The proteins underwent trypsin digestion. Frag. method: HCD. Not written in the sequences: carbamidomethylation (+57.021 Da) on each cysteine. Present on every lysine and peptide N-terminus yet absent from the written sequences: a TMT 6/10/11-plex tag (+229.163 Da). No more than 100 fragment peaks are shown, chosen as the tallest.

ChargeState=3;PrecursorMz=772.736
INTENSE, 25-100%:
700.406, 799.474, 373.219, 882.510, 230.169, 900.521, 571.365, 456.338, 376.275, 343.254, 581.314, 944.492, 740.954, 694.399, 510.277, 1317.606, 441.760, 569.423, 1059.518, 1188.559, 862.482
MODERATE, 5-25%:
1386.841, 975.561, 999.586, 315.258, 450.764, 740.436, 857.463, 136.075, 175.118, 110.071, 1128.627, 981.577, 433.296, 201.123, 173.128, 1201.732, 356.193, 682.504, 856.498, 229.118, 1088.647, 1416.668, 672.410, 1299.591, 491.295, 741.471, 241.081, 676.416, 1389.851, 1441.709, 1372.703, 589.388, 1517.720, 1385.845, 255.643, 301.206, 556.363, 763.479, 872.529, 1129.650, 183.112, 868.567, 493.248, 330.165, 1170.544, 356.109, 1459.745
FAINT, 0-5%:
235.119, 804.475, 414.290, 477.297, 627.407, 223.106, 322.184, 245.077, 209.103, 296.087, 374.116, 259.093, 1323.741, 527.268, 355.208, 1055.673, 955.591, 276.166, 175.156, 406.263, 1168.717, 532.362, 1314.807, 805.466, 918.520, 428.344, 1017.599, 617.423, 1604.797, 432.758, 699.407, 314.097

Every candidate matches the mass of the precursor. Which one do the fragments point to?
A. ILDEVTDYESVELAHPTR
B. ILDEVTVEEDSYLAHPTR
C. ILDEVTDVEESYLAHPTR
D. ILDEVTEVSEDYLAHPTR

The answer is B, ILDEVTVEEDSYLAHPTR. Looking at matched b and y ions, we get 15 for A, 24 for B, 19 for C and 19 for D.

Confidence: very high
Interpreted peaks: immonium H (110.071); immonium Y (136.075); internal VT-CO (173.128); y1 (175.118); internal VT-H2O (183.112); internal VT (201.123); internal AH (209.103); internal LD (229.118); whole tag (230.169); internal HP (235.119); internal EE-H2O (241.081); internal DE (245.077); y4^2 (255.643); internal EE (259.093); y2 (276.166); a1 (315.258); internal EVT (330.165); b1 (343.254); y3-H2O (355.208); internal EED-H2O (356.109); y3-NH3 (356.193); y3 (373.219); internal EED (374.116); a2 (428.344); b2 (456.338); y4-NH3 (493.248); y4 (510.277); b3 (571.365); y5 (581.314); a4 (672.410); y6 (694.399); b4 (700.406); b5 (799.474); y7 (857.463); a6 (872.529); b6-H2O (882.510); b6 (900.521); y8 (944.492); b7-H2O (981.577); b7 (999.586); y9 (1059.518); b8 (1128.627); y10-H2O (1170.544); y10 (1188.559); y11-H2O (1299.591); y11 (1317.606); b10 (1372.703); y12 (1416.668); b11 (1459.745); y13 (1517.720); b12-H2O (1604.797)
Further peaks fit a co-eluting peptide: ILIIGESGVGK (2+), giving y1 (376.275); y2 (433.296); y3 (532.362); b3 (569.423); y4 (589.388); y5 (676.416); b4 (682.504); y6 (805.466); y7 (862.482); b6 (868.567); y8 (975.561); y9 (1088.647); b10 (1168.717); y10 (1201.732)